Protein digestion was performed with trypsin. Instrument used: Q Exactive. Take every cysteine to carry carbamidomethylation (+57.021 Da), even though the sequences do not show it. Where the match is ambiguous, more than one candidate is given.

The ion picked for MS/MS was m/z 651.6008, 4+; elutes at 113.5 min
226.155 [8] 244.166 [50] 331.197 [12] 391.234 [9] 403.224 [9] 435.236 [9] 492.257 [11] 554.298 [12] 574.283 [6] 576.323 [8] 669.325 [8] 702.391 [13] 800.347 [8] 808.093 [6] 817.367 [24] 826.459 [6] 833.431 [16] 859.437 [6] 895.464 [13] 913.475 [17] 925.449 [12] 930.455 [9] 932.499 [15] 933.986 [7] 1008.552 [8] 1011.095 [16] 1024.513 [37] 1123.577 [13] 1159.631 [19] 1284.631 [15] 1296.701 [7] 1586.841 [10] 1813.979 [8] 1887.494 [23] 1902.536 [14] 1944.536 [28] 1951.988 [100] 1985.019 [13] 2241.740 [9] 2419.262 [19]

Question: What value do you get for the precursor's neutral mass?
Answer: It comes to 2602.374 Da, via (m/z − 1.00728) × 4.

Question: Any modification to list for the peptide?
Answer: None.

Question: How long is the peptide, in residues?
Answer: It contains 23 residues.

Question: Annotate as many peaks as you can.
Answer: y2 +PK at 244.166, y3 +F at 391.234, y4 +Y at 554.298, y5 +D at 669.325, y7 +QQ at 925.449, y8 +V at 1024.513, y9 +V at 1123.577, y13 at 1586.841, y14²⁺ +M at 859.437, y17 +GPL at 1985.019, y21 at 2419.262, y2-H2O at 226.155, int(PSLH) at 435.236, int(PSLHG) at 492.257

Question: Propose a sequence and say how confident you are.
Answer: {"AIPSLHGPLMVLNHVVQQDYFPK": "99%"}

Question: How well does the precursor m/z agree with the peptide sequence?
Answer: Error +0.4 ppm vs. calculated m/z 651.6005.

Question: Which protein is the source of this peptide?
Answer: Ran GTPase-activating protein 1 (Rangap1, A0A0G2K5R3), residues 578 to 600.